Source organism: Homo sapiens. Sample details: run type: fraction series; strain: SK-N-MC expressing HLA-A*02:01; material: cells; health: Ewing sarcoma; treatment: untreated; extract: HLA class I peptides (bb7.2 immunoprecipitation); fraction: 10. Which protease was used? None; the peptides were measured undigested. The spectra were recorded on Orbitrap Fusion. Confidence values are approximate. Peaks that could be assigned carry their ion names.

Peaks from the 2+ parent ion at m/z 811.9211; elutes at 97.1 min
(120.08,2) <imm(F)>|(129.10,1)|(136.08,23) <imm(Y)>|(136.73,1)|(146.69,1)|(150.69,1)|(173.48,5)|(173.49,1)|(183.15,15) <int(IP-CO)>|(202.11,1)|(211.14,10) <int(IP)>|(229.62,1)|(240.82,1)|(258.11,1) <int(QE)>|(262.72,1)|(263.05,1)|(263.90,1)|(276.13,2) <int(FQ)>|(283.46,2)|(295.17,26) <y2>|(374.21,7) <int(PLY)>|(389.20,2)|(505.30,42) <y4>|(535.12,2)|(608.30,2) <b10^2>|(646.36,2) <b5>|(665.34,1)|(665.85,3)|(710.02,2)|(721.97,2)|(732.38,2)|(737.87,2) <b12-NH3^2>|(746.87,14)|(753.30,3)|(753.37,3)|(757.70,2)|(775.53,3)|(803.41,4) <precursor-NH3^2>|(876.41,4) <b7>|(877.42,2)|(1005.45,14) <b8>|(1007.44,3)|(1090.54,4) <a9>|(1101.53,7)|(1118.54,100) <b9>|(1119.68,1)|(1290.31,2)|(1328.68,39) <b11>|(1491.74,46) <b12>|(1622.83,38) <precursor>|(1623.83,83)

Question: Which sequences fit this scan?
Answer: KLFQEDDEIPLYL (secure, 99%)

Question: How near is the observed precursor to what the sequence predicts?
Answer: The calculated m/z comes out at 811.9192, for an error of +2.3 ppm.

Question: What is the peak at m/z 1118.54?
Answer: Ion: b9. m/z: 1118.54. Corresponds to the first 9 residues (KLFQEDDEI), charge 1+.

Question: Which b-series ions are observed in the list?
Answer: b5, b7, b8, b9, b10, b11 and b12.